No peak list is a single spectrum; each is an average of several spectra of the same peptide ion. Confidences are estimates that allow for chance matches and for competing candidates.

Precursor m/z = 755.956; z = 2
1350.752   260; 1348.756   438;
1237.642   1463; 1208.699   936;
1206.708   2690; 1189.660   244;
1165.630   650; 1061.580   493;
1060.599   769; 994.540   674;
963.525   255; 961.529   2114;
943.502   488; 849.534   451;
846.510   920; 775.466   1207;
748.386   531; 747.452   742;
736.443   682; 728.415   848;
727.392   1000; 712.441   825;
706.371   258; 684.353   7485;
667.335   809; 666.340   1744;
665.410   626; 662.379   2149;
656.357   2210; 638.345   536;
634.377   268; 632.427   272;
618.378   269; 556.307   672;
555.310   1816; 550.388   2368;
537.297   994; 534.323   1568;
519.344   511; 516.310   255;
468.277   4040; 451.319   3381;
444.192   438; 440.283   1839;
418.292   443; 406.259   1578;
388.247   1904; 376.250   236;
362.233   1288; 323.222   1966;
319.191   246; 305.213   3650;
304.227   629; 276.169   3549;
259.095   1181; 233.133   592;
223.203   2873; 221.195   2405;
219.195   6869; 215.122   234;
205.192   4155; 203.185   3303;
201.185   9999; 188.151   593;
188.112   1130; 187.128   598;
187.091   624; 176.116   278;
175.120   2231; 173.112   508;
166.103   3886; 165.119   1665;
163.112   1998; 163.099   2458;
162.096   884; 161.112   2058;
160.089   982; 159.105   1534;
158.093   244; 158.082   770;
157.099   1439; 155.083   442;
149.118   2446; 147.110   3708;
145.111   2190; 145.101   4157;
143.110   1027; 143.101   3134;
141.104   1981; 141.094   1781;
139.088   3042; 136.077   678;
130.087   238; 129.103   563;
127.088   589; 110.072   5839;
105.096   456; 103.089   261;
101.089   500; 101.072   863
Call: [iTRAQ8plex]-TQQLADVK[iTRAQ8plex] 90%
PTMs: an iTRAQ 8-plex tag on the N-terminus and an iTRAQ 8-plex tag on K8 | Formula: C52[13C]14H115N17[15N]2O20 | Theoretical neutral mass: 1509.8976 Da | Backbone bonds with an ion: 7 of 7 | Protein match: Nuclease SbcCD subunit C (sbcC, P13458) | Protein positions: 474-481 | Order taken from the database: none
Fragment assignments: 451.319 is y1 | 550.388 is y2 | 665.410 is y3 | 736.443 is y4 | 849.534 is y5 | 406.259 is b1 | 534.323 is b2 | 662.379 is b3 | 775.466 is b4 | 846.510 is b5 | 961.529 is b6 | 1060.599 is b7 | 516.310 is b2-H2O | 943.502 is b6-H2O | 634.377 is a3 | 747.452 is p-NH3(2+) | 101.072 is imm. Q | 305.213 is intact tag

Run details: The sample was obtained from Escherichia coli. Fragmentation = HCD.